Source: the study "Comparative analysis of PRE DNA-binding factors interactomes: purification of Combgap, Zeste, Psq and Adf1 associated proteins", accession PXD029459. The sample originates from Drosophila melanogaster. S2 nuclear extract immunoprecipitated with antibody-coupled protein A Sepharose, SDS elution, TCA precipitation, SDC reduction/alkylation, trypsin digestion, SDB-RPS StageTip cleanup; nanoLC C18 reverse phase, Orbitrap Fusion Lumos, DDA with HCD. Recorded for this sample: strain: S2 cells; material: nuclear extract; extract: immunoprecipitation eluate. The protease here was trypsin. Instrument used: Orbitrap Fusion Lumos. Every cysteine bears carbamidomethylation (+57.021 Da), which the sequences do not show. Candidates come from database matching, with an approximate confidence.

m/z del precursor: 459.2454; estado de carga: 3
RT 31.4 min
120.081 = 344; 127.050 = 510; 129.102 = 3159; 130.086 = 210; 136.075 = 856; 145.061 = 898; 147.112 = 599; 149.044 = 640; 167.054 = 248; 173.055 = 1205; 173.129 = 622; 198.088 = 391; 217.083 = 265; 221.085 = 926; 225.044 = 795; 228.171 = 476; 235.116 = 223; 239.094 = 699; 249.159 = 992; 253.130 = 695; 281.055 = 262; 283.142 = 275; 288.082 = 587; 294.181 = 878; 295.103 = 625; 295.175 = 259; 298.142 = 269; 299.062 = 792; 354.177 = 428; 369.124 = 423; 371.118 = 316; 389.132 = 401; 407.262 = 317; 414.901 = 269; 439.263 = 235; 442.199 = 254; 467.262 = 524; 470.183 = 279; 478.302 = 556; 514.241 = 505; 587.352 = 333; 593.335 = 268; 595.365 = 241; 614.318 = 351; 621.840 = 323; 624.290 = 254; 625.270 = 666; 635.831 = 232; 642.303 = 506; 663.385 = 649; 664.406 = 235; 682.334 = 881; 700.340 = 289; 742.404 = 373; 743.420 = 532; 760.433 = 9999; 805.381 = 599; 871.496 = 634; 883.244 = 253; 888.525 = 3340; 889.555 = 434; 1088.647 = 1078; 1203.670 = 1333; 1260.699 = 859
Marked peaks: 760.433 = y7+, 888.525 = y8+, 129.102 = y1-H2O+, 1203.670 = y11+, 173.055 = b2+, 1088.647 = y10+, 145.061 = a2+, 294.181 = y2+, 1260.699 = y12+, 663.385 = y6+, 871.496 = y8-NH3+, 147.112 = y1+, 288.082 = b3+, 478.302 = y4+, 467.262 = int. PGQAL, 228.171 = int. VK, 354.177 = int. PGQA, 389.132 = b4+, 120.081 = F immonium, 621.840 = y12-H2O++, 407.262 = y3+, 371.118 = b4-H2O+, 470.183 = b5-H2O+, 283.142 = int. PGQ, 593.335 = y11-H2O++, 217.083 = int. DT, 295.175 = y5-NH3++, 130.086 = y1-NH3+
What it could be:
#1 DGDTVKPGQALFK [almost certain]
Formula: C61H98N16O20 | Calculated monoisotopic mass: 1374.7143 Da | Precursor mass error: +0.0 ppm | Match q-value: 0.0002 | Protein: Dihydrolipoyllysine-residue succinyltransferase component of 2-oxoglutarate dehydrogenase complex, mitochondrial (Dlst, Q9VGQ1) | Residues: 136-148 | Taxon: Drosophila melanogaster | Order not shown by the fragments: G8-Q9